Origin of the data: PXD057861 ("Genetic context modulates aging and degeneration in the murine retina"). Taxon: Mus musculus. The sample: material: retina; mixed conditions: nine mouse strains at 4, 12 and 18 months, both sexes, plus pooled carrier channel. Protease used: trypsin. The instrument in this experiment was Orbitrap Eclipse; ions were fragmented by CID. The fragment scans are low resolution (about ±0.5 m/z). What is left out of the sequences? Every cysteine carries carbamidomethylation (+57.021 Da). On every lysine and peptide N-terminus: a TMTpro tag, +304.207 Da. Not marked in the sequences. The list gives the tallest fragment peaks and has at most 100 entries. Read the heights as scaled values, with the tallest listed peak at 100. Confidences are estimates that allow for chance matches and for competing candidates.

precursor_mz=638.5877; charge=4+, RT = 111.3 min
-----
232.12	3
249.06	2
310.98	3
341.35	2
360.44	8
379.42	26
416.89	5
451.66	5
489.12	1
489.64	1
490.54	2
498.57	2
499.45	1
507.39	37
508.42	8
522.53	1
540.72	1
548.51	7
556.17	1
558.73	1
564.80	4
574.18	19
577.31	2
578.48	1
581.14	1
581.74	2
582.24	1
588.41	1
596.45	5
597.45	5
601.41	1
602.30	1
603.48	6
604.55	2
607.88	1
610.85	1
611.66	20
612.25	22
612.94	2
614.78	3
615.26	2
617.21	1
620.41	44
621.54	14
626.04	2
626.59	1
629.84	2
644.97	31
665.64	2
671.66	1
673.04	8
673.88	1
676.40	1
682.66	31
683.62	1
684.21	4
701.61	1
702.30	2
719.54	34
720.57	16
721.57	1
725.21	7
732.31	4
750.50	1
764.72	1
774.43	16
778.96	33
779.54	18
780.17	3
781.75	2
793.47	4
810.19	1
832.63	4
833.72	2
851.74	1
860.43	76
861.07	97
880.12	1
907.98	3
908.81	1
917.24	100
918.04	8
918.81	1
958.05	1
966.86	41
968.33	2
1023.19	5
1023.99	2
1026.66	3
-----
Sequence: NFQIVHADDPDYIVLQFGR - 99%
Modified residues: only the fixed ones | Molecular formula: C111[13C]7H176N28[15N]2O33 | Calculated monoisotopic mass: 2550.3192 Da | Error: +1.0 ppm | Intensity explained: 57% | Bonds covered: 8 of 18 | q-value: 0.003 | Species: Mus musculus | Residues the ladder does not order: N1-D9, P10-D11, G18-R19
Interpreted peaks: 232.12: y2; 379.42: y3; 507.39: y4; 620.41: y5; 310.98: y5++; 719.54: y6; 360.44: y6++; 832.63: y7; 416.89: y7++; 673.04: b9++; 778.96: b11++; 860.43: b12++; 917.24: b13++; 966.86: b14++; 1023.19: b15++; 603.48: y5-NH3; 548.51: b2-H2O; 1026.66: b6-NH3; 508.42: y4 M+1; 604.55: y5-NH3 M+1; 621.54: y5 M+1; 720.57: y6 M+1; 833.72: y7 M+1